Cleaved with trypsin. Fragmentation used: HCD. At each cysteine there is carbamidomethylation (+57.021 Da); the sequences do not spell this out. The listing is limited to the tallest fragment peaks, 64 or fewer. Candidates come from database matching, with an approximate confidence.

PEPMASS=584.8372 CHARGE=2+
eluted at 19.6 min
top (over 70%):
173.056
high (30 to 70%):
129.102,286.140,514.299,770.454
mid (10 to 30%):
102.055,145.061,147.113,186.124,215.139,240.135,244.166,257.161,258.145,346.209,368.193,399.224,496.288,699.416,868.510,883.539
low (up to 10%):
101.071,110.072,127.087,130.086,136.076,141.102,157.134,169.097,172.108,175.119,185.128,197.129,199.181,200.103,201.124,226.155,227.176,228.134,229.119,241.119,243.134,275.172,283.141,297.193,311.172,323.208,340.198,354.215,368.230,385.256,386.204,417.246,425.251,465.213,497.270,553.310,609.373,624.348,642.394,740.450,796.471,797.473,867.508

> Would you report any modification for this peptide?
Modified: yes (carbamylation on the N-terminus).

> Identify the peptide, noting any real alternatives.
(carb)-EILAGKPAAQK - firm

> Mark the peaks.
| m/z | ion |
|---|---|
| 101.071 | Q immonium |
| 102.055 | E immonium |
| 129.102 | y1-18 |
| 130.086 | y1-17 |
| 141.102 | internal PA-28 |
| 145.061 | a1 |
| 147.113 | y1 |
| 157.134 | internal LA-28 |
| 169.097 | internal PA |
| 172.108 | internal AQ-28 |
| 173.056 | b1 |
| 185.128 | internal LA |
| 186.124 | internal GK |
| 199.181 | internal IL-28 |
| 200.103 | internal AQ |
| 226.155 | internal KP |
| 227.176 | internal IL |
| 240.135 | internal PAA |
| 257.161 | y2-18 |
| 258.145 | a2 |
| 275.172 | y2 |
| 286.140 | b2 |
| 297.193 | internal KPA |
| 346.209 | y3 |
| 354.215 | internal AGKP |
| 368.193 | internal PAAQ |
| 368.230 | internal KPAA |
| 399.224 | b3 |
| 417.246 | y4 |
| 497.270 | y5-17 |
| 514.299 | y5 |
| 642.394 | y6 |
| 699.416 | y7 |
| 770.454 | y8 |
| 883.539 | y9 |

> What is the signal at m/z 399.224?
m/z 399.224 is b3: the first 3 residues (EIL), charge 1+.